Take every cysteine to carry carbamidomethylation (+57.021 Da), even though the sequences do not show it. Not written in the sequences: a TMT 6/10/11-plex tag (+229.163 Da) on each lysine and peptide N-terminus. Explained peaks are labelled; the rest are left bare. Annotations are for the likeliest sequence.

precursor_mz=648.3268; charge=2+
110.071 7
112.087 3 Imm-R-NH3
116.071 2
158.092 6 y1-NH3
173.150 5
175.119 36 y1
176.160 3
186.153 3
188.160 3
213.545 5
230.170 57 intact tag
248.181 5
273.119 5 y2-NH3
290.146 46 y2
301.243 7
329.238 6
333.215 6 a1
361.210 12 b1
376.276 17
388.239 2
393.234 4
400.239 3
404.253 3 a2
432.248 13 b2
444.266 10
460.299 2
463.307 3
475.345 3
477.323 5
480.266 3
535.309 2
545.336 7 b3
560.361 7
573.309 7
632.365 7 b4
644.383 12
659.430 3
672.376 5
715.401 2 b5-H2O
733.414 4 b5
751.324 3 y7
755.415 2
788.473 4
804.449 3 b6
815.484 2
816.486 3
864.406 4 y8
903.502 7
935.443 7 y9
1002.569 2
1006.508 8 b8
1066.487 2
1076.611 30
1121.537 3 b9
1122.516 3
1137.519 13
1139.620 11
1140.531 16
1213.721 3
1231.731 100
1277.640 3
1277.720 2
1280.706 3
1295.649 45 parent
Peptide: MALSTASDDR - almost certain, 99%
Theoretical neutral mass: 1294.6390 Da
Matched intensity: 45%
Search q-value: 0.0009
Protein: Glypican-1 (GPC1, P35052)
Residues: 405-414
Stretches of unproven order: S7-D8

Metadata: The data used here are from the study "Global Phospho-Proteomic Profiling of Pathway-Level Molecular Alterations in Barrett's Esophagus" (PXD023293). The sample was obtained from Homo sapiens. The sample: material: esophageal biopsy; multiplexed: Barrett's esophagus, paired adjacent normal and non-Barrett's control biopsies. Peptides were generated by digestion with trypsin. Acquisition instrument: Q Exactive HF-X. Peaks come from MaxQuant's processed lists, in which most multiply charged fragments are given as 1+.